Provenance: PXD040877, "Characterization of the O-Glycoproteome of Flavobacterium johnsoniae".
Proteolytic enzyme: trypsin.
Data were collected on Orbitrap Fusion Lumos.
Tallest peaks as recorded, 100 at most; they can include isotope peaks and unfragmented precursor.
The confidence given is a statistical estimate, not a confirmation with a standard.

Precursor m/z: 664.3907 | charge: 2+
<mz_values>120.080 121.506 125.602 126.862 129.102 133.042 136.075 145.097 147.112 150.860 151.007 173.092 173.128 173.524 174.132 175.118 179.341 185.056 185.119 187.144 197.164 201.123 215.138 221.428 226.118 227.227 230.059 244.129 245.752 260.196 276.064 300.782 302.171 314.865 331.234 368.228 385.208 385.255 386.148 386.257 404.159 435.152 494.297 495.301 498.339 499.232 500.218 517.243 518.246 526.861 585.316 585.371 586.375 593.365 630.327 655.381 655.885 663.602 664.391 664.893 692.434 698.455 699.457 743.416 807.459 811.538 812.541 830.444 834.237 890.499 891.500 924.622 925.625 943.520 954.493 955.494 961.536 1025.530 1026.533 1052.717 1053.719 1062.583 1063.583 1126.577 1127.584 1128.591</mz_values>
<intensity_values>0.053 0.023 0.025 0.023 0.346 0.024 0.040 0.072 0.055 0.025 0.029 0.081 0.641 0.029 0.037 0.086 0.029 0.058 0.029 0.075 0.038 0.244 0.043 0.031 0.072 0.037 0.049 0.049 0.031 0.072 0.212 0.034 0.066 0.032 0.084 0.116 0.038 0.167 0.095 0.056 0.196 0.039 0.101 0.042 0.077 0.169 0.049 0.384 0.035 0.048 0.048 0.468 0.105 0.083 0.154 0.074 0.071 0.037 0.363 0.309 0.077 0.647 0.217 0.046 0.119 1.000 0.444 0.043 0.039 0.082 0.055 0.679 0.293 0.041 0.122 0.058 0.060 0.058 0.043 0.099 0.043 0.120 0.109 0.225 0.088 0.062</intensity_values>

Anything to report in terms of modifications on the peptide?
Yes. Modification(s): carbamidomethylation on C1.

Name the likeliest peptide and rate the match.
{"C(cam)DKLLISIPLR": "99%"}

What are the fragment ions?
[(175.118, "y1 +R"), (385.255, "y3 +PL"), (498.339, "y4 +I"), (585.371, "y5 +S"), (698.455, "y6 +I"), (811.538, "y7 +L"), (924.622, "y8 +L"), (1052.717, "y9 +K"), (526.861, "y9^2"), (276.064, "b2 +C(cam)D"), (404.159, "b3 +K"), (517.243, "b4 +L"), (630.327, "b5 +L"), (743.416, "b6 +I"), (830.444, "b7 +S"), (943.520, "b8 +I"), (368.228, "y3-NH3"), (386.148, "b3-H2O"), (499.232, "b4-H2O"), (500.218, "b4-NH3"), (133.042, "a1"), (655.381, "precursor-H2O^2"), (664.391, "precursor^2"), (173.128, "int. IS-CO"), (201.123, "int. IS"), (244.129, "int. DK"), (174.132, "int. IS-CO M+1"), (386.257, "y3 M+1"), (518.246, "b4 M+1"), (586.375, "y5 M+1"), (655.885, "precursor-H2O^2 M+1"), (664.893, "precursor^2 M+1"), (699.457, "y6 M+1"), (812.541, "y7 M+1"), (925.625, "y8 M+1"), (1053.719, "y9 M+1")]

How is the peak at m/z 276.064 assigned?
Peak m/z 276.064 -> b2: the first 2 residues (CD), charge 1+.

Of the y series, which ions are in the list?
y1, y3, y4, y5, y6, y7, y8 and y9.